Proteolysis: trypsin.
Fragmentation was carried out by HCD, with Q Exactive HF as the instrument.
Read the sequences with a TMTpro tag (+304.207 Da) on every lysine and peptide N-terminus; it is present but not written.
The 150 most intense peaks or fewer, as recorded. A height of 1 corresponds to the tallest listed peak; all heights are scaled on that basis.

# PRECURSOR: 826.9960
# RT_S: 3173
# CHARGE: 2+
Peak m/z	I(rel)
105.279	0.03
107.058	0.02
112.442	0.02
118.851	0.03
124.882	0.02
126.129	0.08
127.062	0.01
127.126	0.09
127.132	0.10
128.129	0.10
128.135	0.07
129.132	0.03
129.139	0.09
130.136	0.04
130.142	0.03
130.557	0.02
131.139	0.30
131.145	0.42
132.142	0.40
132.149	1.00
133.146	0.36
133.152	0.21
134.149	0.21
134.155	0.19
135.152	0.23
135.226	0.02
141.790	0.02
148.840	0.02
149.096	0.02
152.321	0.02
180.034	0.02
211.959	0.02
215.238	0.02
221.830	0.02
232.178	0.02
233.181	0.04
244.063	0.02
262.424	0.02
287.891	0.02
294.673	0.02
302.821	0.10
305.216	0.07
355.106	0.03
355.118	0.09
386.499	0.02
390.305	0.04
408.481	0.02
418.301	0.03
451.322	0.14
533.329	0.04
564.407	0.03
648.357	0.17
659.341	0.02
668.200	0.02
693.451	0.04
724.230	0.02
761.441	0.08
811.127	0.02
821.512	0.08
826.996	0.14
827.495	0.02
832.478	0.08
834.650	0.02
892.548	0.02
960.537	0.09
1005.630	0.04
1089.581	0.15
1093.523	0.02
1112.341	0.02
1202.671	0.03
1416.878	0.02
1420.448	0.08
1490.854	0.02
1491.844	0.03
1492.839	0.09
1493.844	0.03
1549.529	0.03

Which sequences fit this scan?
IDDLAQEIK, probability 0.99

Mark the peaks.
[(451.322, "y1"), (564.407, "y2"), (693.451, "y3"), (821.512, "y4"), (892.548, "y5"), (1005.630, "y6"), (418.301, "b1"), (533.329, "b2"), (648.357, "b3"), (761.441, "b4"), (832.478, "b5"), (960.537, "b6"), (1089.581, "b7"), (1202.671, "b8"), (390.305, "a1"), (826.996, "precursor^2"), (305.216, "cleaved tag"), (126.129, "reporter"), (127.126, "reporter"), (127.132, "reporter"), (128.129, "reporter"), (128.135, "reporter"), (129.132, "reporter"), (129.139, "reporter"), (130.136, "reporter"), (130.142, "reporter"), (131.139, "reporter"), (131.145, "reporter"), (132.142, "reporter"), (132.149, "reporter"), (133.146, "reporter"), (133.152, "reporter"), (134.149, "reporter"), (134.155, "reporter"), (135.152, "reporter"), (827.495, "precursor^2 iso1")]

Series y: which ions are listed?
y1, y2, y3, y4, y5 and y6.